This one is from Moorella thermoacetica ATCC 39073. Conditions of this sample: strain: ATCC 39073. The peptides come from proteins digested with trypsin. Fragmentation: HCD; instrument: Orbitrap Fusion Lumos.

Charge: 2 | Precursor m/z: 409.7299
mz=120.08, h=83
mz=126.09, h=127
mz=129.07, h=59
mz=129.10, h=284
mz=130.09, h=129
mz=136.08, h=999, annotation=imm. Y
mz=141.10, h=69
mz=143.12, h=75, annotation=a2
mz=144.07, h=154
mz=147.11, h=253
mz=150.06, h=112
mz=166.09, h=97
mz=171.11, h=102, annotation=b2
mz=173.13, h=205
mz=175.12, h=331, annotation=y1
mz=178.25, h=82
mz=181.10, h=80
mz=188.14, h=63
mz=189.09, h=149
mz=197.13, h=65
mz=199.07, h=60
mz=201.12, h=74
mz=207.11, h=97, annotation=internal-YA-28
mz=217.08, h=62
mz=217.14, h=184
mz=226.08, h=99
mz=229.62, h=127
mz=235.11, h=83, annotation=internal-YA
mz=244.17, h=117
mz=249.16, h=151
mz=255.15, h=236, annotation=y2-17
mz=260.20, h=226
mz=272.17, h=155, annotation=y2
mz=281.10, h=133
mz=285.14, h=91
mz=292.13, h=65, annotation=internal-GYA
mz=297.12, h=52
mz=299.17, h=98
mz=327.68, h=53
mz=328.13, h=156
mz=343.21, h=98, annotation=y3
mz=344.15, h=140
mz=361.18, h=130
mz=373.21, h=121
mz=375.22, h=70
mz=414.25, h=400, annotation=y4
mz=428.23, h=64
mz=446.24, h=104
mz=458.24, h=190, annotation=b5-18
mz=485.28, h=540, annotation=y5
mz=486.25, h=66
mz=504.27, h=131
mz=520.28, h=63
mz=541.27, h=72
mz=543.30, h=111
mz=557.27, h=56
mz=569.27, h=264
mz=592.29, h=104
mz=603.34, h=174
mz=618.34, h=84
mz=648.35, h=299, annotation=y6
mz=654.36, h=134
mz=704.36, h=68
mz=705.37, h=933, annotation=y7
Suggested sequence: IGYAAAPR [secure]
Modifications: none
Chemical formula: C37H59N11O10
Theoretical neutral mass: 817.4446 Da
Intensity explained: 45%
Cleavages seen: 7 of 7
Neutral mass: 817.445 Da
Order not shown by the fragments: none